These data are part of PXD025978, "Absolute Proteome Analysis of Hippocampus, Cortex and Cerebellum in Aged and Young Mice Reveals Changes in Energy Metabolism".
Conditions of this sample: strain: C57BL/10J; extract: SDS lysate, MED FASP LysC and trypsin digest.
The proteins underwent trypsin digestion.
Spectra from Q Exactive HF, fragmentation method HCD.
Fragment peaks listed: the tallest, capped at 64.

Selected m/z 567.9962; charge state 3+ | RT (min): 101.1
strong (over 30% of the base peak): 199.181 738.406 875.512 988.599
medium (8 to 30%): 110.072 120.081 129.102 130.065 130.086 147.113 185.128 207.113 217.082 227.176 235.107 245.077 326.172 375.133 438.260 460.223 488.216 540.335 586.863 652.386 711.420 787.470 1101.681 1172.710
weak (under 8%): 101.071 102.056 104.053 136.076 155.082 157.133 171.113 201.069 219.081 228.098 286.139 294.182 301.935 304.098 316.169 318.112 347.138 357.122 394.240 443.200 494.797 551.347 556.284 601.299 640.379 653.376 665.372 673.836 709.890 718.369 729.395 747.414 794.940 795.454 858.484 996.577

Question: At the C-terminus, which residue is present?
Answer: Lysine, symbol K.

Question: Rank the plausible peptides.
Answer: LIGN[Deamidated]MALLPLRSQFK
ID confidence: very strong, 99%
Alternatives: none close

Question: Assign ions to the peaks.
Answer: y1 (147.113), y2 (294.182), y5 (665.372), y7 (875.512), y7^2 (438.260), y8 (988.599), y8^2 (494.797), y9 (1101.681), y9^2 (551.347), y10 (1172.710), y10^2 (586.863), y11^2 (652.386), y12^2 (709.890), y13^2 (738.406), y14^2 (794.940), b2 (227.176), b6 (601.299), y1-18 (129.102), y1-17 (130.086), y7-17 (858.484), y13-18^2 (729.395), a2 (199.181), int. AL-28 (157.133), int. IG (171.113), int. AL (185.128), int. IGN[Deamidated] (286.139), int. GN[Deamidated]M (304.098), int. MAL (316.169), int. N[Deamidated]MA (318.112), int. GN[Deamidated]MA (375.133), immonium Q (101.071), immonium M (104.053), immonium F (120.081)

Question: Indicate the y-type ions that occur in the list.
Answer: y1, y2, y5, y7, y8, y9, y10, y11, y12, y13 and y14.